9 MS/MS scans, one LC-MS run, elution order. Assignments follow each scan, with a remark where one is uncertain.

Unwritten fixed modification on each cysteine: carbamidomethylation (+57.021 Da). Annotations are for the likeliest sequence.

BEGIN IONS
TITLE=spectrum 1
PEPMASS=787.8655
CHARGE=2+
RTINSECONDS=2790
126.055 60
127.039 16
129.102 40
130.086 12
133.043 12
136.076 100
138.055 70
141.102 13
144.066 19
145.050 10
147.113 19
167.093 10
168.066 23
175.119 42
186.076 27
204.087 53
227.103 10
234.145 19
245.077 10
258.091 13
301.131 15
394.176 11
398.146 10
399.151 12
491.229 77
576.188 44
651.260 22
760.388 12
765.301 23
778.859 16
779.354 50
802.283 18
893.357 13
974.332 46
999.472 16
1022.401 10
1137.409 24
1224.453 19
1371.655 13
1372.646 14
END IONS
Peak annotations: imm Y (136.076); y_1+ (175.119); prec-H2O++ (778.859); prec-NH3++ (779.354)
Peptide: RTGSGPGGYSYTSER
Posterior probability: 60%
Lower-ranked matches: something unlisted, 40%

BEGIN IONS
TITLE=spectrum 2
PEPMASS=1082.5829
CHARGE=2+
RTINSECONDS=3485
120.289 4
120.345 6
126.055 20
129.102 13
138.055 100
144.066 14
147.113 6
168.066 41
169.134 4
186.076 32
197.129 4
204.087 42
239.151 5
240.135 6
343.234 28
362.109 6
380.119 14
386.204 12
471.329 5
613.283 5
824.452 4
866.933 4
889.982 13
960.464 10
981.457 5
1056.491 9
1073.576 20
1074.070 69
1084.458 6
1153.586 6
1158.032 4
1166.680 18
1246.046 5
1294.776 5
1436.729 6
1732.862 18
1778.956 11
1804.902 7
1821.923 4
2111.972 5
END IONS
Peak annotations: y_1-H2O+ (129.102); y_1+ (147.113); b_2-H2O+ (239.151); b_2-NH3+ (240.135); y_3+ (343.234); b_3+ (386.204); y_4+ (471.329); int PEEEK (613.283); y_15++ (889.982); b_8-NH3+ (981.457); prec-H2O++ (1073.576); prec-NH3++ (1074.070); y_10+ (1166.680); y_11+ (1294.776); y_15+ (1778.956); b_15-NH3+ (1804.902); b_15+ (1821.923)
Peptide: QKEPEEEKPEEVQLKPVK
Posterior probability: 90%
Precursor error: +4.1 ppm
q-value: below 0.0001

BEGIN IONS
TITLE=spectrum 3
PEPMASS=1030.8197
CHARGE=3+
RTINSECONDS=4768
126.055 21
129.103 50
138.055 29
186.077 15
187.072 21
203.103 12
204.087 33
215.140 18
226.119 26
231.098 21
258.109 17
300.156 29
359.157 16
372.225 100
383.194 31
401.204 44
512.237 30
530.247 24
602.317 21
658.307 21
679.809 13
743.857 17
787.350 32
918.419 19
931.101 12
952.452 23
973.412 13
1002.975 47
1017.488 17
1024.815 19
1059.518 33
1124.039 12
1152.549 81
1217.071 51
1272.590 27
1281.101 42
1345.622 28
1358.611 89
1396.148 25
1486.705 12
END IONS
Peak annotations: y_1-H2O+ (129.103); b_2+ (187.072); int TE-CO (203.103); int IT (215.140); int PQ (226.119); int TE (231.098); int EQ (258.109); b_3+ (300.156); int TEQ (359.157); y_3+ (372.225); b_4-H2O+ (383.194); b_4+ (401.204); b_5-H2O+ (512.237); b_5+ (530.247); y_5+ (602.317); b_6+ (658.307); y_12++ (679.809); y_13++ (743.857); b_7+ (787.350); y_8+ (918.419); y_26+++ (931.101); y_18++ (952.452); b_9+ (973.412); y_19++ (1002.975); y_9+ (1017.488); prec-H2O+++ (1024.815); y_20++ (1059.518); y_21++ (1124.039); y_22++ (1152.549); y_23++ (1217.071); y_24-NH3++ (1272.590); y_24++ (1281.101); y_25++ (1345.622); y_12+ (1358.611); y_26++ (1396.148); y_13+ (1486.705)
Peptide: ADITEQEGEITSTSAAKPEDVSNDTEPQK
Posterior probability: 99%
Precursor error: +6.9 ppm
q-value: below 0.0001

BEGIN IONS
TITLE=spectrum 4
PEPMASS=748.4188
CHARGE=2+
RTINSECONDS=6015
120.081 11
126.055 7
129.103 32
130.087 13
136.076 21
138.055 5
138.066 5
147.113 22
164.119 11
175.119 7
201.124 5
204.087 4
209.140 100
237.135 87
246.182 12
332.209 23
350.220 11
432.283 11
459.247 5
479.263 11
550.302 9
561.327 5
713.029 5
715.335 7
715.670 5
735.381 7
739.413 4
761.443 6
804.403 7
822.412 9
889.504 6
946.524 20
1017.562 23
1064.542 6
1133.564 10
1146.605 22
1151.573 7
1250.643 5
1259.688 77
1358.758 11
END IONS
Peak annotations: y_1-H2O+ (129.103); y_1-NH3+ (130.087); y_1+ (147.113); int SL (201.124); a_2+ (209.140); b_2+ (237.135); y_2+ (246.182); b_3-H2O+ (332.209); b_3+ (350.220); y_4+ (432.283); b_10-H2O++ (459.247); b_4+ (479.263); b_5+ (550.302); y_5+ (561.327); b_8+ (735.381); prec-H2O++ (739.413); y_7+ (761.443); b_9-H2O+ (804.403); b_9+ (822.412); y_9+ (889.504); y_10+ (946.524); y_11+ (1017.562); b_11+ (1064.542); b_12-H2O+ (1133.564); y_12+ (1146.605); b_12+ (1151.573); b_13+ (1250.643); y_13+ (1259.688); y_14+ (1358.758)
Peptide: HVLEAGGASLESVVK
Posterior probability: 99%
Precursor error: +12.6 ppm
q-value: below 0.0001

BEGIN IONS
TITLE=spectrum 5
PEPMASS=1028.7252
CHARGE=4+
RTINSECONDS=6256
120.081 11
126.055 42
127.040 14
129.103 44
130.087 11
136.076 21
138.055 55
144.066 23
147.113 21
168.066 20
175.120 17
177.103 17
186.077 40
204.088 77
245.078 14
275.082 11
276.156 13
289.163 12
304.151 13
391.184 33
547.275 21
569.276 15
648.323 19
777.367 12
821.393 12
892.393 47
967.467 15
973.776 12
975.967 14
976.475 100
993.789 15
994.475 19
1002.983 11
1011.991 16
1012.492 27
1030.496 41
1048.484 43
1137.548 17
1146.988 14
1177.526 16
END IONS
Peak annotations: imm F (120.081); y_1-H2O+ (129.103); y_1-NH3+ (130.087); y_1+ (147.113); y_2+ (276.156); y_3+ (391.184); y_5+ (547.275); y_6+ (648.323); y_7+ (777.367); y_8+ (892.393); b_20-H2O++ (967.467); b_20++ (976.475); b_21-H2O++ (1002.983); b_21++ (1011.991); b_21++ 13C (1012.492); y_10+ (1048.484); y_11+ (1177.526)
Peptide: FKAPETTATGNDASTTGTTVAPIAEEEDEEGVDETGVDEK
Posterior probability: 90%
Precursor error: +7.7 ppm
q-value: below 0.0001

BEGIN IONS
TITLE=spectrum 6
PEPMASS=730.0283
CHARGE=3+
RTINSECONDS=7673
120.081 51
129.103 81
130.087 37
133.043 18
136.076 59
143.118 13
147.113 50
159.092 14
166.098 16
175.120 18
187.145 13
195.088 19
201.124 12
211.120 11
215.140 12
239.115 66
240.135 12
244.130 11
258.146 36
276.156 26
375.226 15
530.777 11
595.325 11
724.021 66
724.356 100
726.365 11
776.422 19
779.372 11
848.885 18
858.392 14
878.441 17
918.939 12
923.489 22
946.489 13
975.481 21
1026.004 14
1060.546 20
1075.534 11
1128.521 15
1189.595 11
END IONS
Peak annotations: imm F (120.081); y_1-H2O+ (129.103); y_1-NH3+ (130.087); imm C(cam) (133.043); y_1+ (147.113); int TL-CO (187.145); a_2+ (211.120); int TL (215.140); b_2+ (239.115); int TAA (244.130); y_2-H2O+ (258.146); y_2+ (276.156); y_3+ (375.226); y_9++ (530.777); b_6+ (595.325); prec-H2O+++ (724.021); prec-NH3+++ (724.356); b_7+ (726.365); y_7+ (776.422); b_15-H2O++ (848.885); y_16++ (918.939); y_8+ (923.489); y_17++ (975.481); y_18++ (1026.004); y_9+ (1060.546); b_10+ (1128.521); y_10+ (1189.595)
Peptide: HTLTAAMCLEHFSSQVVEK
Posterior probability: 99%
Precursor error: +8.1 ppm
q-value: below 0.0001

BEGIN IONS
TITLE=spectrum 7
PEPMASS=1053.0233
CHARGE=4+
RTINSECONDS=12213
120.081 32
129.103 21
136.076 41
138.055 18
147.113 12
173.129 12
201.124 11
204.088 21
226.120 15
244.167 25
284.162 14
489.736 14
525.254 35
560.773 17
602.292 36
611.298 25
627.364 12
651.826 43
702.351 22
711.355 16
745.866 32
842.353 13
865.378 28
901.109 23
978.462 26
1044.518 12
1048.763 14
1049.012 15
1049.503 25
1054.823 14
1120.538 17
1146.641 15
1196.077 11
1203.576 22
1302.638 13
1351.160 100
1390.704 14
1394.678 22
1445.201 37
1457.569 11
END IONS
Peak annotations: imm F (120.081); y_1-H2O+ (129.103); imm Y (136.076); y_1+ (147.113); int TV-CO (173.129); int TV (201.124); y_2+ (244.167); y_5+ (627.364); b_8+ (865.378); y_25+++ (901.109); b_9+ (978.462); prec-NH3++++ (1048.763); prec-NH3++++ 13C (1049.012); b_10+ (1049.503); b_11+ (1120.538); y_10+ (1146.641); y_21++ (1196.077); b_12-H2O+ (1203.576); y_24++ (1302.638); y_25++ (1351.160); y_12+ (1390.704); y_26++ (1394.678); y_27++ (1445.201)
Peptide: M[Oxidation]PGITSFDLAATVTSPGGVSEDAEIQEVEDGLYSVHFVPK
Posterior probability: 85%
Lower-ranked matches: something unlisted, 15%
Precursor error: +11.7 ppm
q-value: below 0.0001

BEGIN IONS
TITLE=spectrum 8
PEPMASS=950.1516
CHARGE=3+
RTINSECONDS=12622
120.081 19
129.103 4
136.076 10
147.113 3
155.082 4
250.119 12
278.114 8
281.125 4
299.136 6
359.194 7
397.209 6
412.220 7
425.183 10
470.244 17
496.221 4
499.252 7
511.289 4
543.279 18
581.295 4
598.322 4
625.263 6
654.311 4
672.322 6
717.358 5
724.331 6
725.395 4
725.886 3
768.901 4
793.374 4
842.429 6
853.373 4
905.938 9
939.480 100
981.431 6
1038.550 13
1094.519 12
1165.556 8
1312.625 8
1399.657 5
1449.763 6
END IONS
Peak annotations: imm F (120.081); y_1-H2O+ (129.103); imm Y (136.076); y_1+ (147.113); int PG (155.082); a_2+ (250.119); b_2+ (278.114); int PSN-H2O (281.125); int PSN (299.136); y_3+ (359.194); int PGIE (397.209); int PSNL (412.220); b_3+ (425.183); y_9++ (470.244); b_4+ (496.221); int PSNLV (511.289); y_5+ (543.279); int PGIEPS (581.295); b_5+ (625.263); y_6-H2O+ (654.311); y_6+ (672.322); b_6+ (724.331); y_15++ (768.901); y_8+ (842.429); b_7+ (853.373); y_9+ (939.480); b_8+ (981.431); y_10+ (1038.550); b_9+ (1094.519); b_10+ (1165.556); b_11+ (1312.625); b_12+ (1399.657); y_14+ (1449.763)
Peptide: NYFAEVEQIAFSPSNLVPGIEPSPDK
Posterior probability: 99%
Precursor error: +12.7 ppm
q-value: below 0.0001

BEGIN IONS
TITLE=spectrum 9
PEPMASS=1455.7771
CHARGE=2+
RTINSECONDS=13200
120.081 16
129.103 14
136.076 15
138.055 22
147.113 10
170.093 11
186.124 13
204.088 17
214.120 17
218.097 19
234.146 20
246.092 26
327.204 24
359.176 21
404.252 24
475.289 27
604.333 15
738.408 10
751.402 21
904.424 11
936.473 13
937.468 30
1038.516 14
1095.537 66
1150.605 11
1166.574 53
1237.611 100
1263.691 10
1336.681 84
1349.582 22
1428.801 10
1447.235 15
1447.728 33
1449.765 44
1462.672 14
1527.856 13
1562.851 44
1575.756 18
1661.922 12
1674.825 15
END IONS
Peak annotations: imm F (120.081); y_1-H2O+ (129.103); imm Y (136.076); y_1+ (147.113); y_6+ (738.408); prec-NH3++ (1447.235); prec-NH3++ 13C (1447.728)
Peptide: VEASYFTSLDATVVTQIAYITEFTLK
Posterior probability: 60%
Lower-ranked matches: LVTYIEAM[Oxidation]KNVPAVKSYFLAAETHAK, 10%; something unlisted, 30%
The evidence is split between these peptides.
Probably mixed in: NMITGTSQADCAVLIVAAGTGEFEAGISK, 2+, precursor 1456.23. Ions: y_2+ (234.146); b_2+ (246.092); b_3+ (359.176); y_4+ (404.252); y_5+ (475.289); y_6+ (604.333); y_7+ (751.402); b_9+ (904.424); y_9+ (937.468); y_10+ (1038.516); y_11+ (1095.537); y_12+ (1166.574); y_13+ (1237.611); y_14+ (1336.681); b_13+ (1349.582); y_15+ (1449.765); b_14+ (1462.672); y_16+ (1562.851); b_15+ (1575.756); b_16+ (1674.825)

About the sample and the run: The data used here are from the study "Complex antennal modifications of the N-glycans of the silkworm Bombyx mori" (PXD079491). Organism(s): Bombyx mori. The sample: extract: HILIC glycopeptide enrichment, trypsin in-solution digest. The peptides result from digestion with trypsin. Mass spectrometer: Q Exactive HF. Fragmentation method: HCD.